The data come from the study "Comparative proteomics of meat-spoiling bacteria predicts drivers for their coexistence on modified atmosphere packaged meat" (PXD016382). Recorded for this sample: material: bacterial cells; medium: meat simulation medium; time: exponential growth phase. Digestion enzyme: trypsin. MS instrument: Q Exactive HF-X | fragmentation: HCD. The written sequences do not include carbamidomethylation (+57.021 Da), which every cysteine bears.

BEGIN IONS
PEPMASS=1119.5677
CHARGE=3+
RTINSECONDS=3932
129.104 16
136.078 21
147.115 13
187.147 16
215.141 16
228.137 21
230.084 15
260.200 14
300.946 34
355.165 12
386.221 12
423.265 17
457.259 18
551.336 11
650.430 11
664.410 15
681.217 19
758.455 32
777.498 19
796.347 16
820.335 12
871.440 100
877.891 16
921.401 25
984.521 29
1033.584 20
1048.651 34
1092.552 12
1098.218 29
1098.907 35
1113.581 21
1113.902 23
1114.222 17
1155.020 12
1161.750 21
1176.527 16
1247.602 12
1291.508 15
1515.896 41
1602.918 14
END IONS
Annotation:
147.115 → y(1)
260.200 → y(2)
423.265 → y(3)
664.410 → y(5)
777.498 → y(6)
1048.651 → y(9)
1161.750 → y(10)
1515.896 → y(13)
758.455 → y(13)²⁺
1602.918 → y(14)
1033.584 → y(18)²⁺
820.335 → b(7)
796.347 → b(14)²⁺
877.891 → b(15)²⁺
921.401 → b(16)²⁺
1155.020 → b(20)²⁺
129.104 → y(1)-H2O
355.165 → PQE internal
136.078 → imm. Y
Peptide matches:
1) YM[+15.9949]GTDHVENIDGKDYSPQEISAIILQYLK [very likely, 90%]
Calculated monoisotopic mass: 3355.6282 Da; Precursor mass error: +15.8 ppm; Matched intensity: 43%; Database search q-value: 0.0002; Protein: Chaperone protein DnaK (dnaK, A0A1D2KP24); Protein positions: 70-98; Protein's organism: Brochothrix thermosphacta